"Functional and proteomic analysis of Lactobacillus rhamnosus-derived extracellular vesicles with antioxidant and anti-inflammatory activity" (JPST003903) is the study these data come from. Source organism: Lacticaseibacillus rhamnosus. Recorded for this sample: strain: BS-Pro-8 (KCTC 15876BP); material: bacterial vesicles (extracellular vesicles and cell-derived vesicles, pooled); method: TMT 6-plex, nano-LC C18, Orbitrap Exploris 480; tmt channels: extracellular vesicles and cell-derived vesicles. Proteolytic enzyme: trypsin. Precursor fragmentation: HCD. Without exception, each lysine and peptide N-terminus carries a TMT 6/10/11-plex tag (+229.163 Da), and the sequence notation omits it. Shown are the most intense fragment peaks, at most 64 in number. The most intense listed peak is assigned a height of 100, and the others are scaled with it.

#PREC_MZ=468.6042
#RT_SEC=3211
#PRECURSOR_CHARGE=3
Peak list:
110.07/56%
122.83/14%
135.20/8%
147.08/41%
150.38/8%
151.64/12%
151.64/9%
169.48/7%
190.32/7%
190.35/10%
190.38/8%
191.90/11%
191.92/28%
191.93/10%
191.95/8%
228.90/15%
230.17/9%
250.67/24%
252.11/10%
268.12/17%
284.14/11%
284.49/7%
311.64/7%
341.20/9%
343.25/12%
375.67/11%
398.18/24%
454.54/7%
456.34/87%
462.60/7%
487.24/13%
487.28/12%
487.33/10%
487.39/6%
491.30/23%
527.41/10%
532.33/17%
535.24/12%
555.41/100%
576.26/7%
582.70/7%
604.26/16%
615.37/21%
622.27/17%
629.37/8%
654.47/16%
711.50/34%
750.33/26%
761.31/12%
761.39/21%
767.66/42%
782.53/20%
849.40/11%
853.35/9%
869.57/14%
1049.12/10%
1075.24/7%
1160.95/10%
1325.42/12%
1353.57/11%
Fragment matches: y1 +Q 147.08, y2 +H 284.14, y4 +GG 398.18, y5 +H 535.24, y5²⁺ 268.12, y6 +S 622.27, y6²⁺ 311.64, y8 +GA 750.33, y8²⁺ 375.67, y9 +V 849.40, b1 +I 343.25, b2 +I 456.34, b3 +V 555.41, b4 +V 654.47, b5 +G 711.50, b6 +A 782.53, b7 +S 869.57, b9²⁺ +HG 532.33, b11²⁺ +GH 629.37, y6-H2O 604.26, a3 527.41, precursor-H2O³⁺ 462.60, int(HGG) 252.11, H immonium 110.07, whole tag 230.17
Top hit: IIVVGASHGGHQ
Estimated confidence: almost certain
Mods: only the fixed ones
Molecular formula: C59[13C]4H103N18[15N]O17
Calculated mass: 1402.7884 Da
Error: +1.7 ppm
Matched intensity: 58%
Backbone bonds with an ion: 11 of 11
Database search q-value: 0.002
Cleavage: one end was not made by the enzyme